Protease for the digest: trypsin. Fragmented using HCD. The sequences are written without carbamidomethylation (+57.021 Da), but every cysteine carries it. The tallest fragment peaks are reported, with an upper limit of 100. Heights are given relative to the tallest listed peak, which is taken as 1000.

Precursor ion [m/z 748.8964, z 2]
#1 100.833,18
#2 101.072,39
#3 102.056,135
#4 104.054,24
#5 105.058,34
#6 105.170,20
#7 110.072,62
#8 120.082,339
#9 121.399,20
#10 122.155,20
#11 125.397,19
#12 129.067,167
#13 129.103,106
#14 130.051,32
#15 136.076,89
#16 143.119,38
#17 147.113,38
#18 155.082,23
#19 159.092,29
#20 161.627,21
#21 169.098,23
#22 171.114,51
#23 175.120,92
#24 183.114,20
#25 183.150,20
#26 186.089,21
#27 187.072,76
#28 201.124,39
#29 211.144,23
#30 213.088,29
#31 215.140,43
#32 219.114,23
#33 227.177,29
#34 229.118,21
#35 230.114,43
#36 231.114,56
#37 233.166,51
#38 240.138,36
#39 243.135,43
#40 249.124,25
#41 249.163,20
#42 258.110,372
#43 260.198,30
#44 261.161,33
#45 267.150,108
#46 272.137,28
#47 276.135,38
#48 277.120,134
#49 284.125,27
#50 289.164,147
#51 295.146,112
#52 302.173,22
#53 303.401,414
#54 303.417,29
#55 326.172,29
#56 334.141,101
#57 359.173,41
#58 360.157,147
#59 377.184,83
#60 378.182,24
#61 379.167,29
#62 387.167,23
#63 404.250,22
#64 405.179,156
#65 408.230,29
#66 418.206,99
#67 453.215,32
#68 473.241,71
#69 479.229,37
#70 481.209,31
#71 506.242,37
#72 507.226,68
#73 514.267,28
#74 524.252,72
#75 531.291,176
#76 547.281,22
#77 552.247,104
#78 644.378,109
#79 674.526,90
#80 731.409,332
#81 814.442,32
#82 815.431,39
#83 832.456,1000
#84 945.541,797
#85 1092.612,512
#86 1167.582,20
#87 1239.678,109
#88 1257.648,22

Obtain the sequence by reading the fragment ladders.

The precursor's neutral mass is 1495.778 Da, given m/z 748.8964 and charge 2+.

y ladder (C-terminus first), start = water + proton (19.018):
y1 175.120: +156.102 = R
y2 289.164: +114.044 = N
y3 418.206: +129.042 = E
y4 531.291: +113.085 = L/I
y5 644.378: +113.087 = L/I
y6 731.409: +87.031 = S
y7 832.456: +101.047 = T
y8 945.541: +113.085 = L/I
y9 1092.612: +147.071 = F
y10 1239.678: +147.066 = F
What is left from the last y ion to MH+: 257.11 = tentatively A + W, or E + Q, order unknown

In the b series, reading runs from the N-terminus and begins at a proton (1.007):
b? 129.067: +128.060 = tentatively Q, or A + G, order unknown
b? 258.110: +129.043 = E
b? 405.179: +147.069 = F
b? 552.247: +147.068 = F

The steps fix [gap 128.060]EFFLTSLLENR, where a mass stands for residues that they leave open. Leu and Ile weigh the same, so both are written L.

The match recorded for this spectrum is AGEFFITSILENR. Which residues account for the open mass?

AG weighs 128.059, for the gap of 128.060.
Whole peptide: calculated 1495.767 Da, measured 1495.778.

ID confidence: confident
Ions assigned:
a2: 101.07
immonium E: 102.06
immonium F: 120.08
b2: 129.07
y1: 175.12
int. SI-H2O: 183.11
int. GE: 187.07
int. SI: 201.12
int. IT: 215.14
int. IL: 227.18
a3: 230.11
int. FI-CO: 233.17
int. LE: 243.14
int. EF-CO: 249.12
b3: 258.11
int. FI: 261.16
int. FF-CO: 267.15
y2-NH3: 272.14
int. EF: 277.12
y2: 289.16
int. FF: 295.15
int. ITS: 302.17
int. GEF: 334.14
a4: 377.18
b4-H2O: 387.17
b4: 405.18
int. FFI: 408.23
y3: 418.21
int. GEFF: 481.21
y4-NH3: 514.27
a5: 524.25
y4: 531.29
b5: 552.25
y5: 644.38
y6: 731.41
y7-H2O: 814.44
y7-NH3: 815.43
y7: 832.46
y8: 945.54
y9: 1092.61
y10: 1239.68